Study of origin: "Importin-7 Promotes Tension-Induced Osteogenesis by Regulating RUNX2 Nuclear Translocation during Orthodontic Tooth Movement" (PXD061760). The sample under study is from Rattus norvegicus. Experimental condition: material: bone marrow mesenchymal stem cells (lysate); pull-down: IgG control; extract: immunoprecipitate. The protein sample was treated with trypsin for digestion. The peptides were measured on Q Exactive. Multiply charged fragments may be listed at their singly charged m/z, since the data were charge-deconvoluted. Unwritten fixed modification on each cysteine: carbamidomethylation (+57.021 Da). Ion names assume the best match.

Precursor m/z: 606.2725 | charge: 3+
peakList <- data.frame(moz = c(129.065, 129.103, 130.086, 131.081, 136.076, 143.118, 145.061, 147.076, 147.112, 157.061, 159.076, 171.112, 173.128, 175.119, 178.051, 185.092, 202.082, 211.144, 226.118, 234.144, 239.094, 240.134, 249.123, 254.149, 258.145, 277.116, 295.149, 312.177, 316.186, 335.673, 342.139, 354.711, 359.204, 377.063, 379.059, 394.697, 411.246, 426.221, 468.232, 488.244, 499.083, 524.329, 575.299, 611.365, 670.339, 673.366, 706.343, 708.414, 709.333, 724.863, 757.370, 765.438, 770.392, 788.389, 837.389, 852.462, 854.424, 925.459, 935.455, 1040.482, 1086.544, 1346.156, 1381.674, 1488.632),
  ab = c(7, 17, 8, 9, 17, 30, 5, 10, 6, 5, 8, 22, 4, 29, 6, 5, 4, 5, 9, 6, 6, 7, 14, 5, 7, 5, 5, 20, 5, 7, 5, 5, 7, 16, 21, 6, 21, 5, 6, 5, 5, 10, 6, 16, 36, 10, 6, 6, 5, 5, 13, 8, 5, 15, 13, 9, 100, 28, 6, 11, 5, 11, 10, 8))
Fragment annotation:
y1 +R 175.119
y2 +H 312.177
y3 +N 426.221
y5 +PF 670.339
y5(2+) 335.673
y6 +S 757.370
y7 +P 854.424
y8 +A 925.459
y9 +D 1040.482
y14 1488.632
b2 +VA 171.112
b3 +S 258.145
y2-NH3 295.149
y7-NH3 837.389
b3-H2O 240.134
a2 143.118
int AS-CO 131.081
int SG 145.061
int AS 159.076
int PS 185.092
int SGG 202.082
Leading candidate: VASASGGSCDAPSPFNHR (near certain, 99%)
Chemical formula: C74H113N25O27S; Calculated mass: 1815.7958 Da; Precursor error: -0.1 ppm; Cleavages seen: 11 of 17; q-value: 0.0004; Source protein: Drebrin (Dbn1, Q07266); Residues: 300-317; Organism: Rattus norvegicus; Stretches of unproven order: V1-A2, S5-C9, P14-F15